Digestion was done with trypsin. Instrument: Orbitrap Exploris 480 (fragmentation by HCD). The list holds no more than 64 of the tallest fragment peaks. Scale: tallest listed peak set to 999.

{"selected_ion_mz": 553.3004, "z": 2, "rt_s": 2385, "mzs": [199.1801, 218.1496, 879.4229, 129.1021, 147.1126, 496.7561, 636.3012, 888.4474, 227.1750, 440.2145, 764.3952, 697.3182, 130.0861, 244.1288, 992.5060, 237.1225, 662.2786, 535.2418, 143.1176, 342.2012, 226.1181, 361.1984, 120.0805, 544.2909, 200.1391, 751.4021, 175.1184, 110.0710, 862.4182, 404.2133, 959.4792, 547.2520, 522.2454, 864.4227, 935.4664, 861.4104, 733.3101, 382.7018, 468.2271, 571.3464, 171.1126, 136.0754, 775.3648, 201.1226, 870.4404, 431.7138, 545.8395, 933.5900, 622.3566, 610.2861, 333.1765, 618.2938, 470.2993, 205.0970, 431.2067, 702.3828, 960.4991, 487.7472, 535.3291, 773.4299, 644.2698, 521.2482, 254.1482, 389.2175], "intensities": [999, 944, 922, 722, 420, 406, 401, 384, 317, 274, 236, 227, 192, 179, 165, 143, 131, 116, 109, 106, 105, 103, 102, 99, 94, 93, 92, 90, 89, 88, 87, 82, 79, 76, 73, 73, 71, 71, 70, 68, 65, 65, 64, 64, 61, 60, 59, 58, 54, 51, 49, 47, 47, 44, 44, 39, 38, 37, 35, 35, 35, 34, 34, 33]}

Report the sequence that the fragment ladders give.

Precursor m/z 553.3004 at 2+ works out to 1104.586 Da neutral mass.

Reading from the C-terminal end, the y series starts at water plus a proton (19.018):
y1 147.1126: +128.0948 = K
y2 218.1496: +71.0370 = A
y3 333.1765: +115.0269 = D
y4 404.2133: +71.0368 = A
y6 636.3012: +232.0879 = a gap that may be M + T (this step gives no order)
y7 764.3952: +128.0940 = K
y8 879.4229: +115.0277 = D
y9 992.5060: +113.0831 = L/I
Last y ion to whole peptide (MH+): 113.09 = L/I

From a start of one proton (1.007), the b ions read from the N-terminal end:
b2 227.1750: +226.1677 = tentatively L/I + L/I
b3 342.2012: +115.0262 = D
b4 470.2993: +128.0981 = K
b5 571.3464: +101.0471 = T
b6 702.3828: +131.0364 = M
b? 888.4474: +186.0646 = a gap that may be W, or A + D, or E + G (this step gives no order)
b? 959.4792: +71.0318 = A
Subtracting water and the last b ion from MH+: 128.10 = K

This spectrum was matched to LLDKTMADAK, which has a computed mass of 1104.585 Da. The masses do not tell L from I, so that choice is not read from the ladders.

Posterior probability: 99%
Explained peaks:
  147.1126 y1
  218.1496 y2
  333.1765 y3
  404.2133 y4
  636.3012 y6
  764.3952 y7
  382.7018 y7^2
  879.4229 y8
  440.2145 y8^2
  992.5060 y9
  496.7561 y9^2
  227.1750 b2
  342.2012 b3
  470.2993 b4
  571.3464 b5
  702.3828 b6
  888.4474 b8
  959.4792 b9
  129.1021 y1-H2O
  130.0861 y1-NH3
  200.1391 y2-H2O
  201.1226 y2-NH3
  618.2938 y6-H2O
  861.4104 y8-H2O
  431.2067 y8-H2O^2
  487.7472 y9-H2O^2
  870.4404 b8-H2O
  199.1801 a2
  544.2909 precursor-H2O^2
  244.1288 internal DK